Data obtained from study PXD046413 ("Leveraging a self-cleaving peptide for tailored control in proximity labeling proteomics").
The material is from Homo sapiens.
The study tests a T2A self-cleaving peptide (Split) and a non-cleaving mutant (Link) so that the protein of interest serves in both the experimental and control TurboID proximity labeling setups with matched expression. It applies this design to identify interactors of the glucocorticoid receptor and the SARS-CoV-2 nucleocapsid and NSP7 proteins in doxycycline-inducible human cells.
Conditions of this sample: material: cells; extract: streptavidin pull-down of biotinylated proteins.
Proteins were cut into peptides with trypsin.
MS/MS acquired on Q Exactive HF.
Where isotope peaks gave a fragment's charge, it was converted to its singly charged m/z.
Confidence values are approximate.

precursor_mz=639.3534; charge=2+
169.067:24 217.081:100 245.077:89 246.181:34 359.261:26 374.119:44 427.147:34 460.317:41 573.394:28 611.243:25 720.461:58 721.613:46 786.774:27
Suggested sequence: DEEAIFITLVK
How sure: 0.99
Mods: none | Calculated monoisotopic mass: 1276.6915 Da | Precursor error: +0.6 ppm | Share of listed intensity explained: 79% | Protein's organism: Homo sapiens | Observed mass: 1276.692 Da | Order not fixed by the main ion series: D1-E2, A4-I5, V10-K11
Peak labels:
217.081	a_2
245.077	b_2
246.181	y_2
359.261	y_3
374.119	b_3
427.147	b_4-18
460.317	y_4
573.394	y_5
720.461	y_6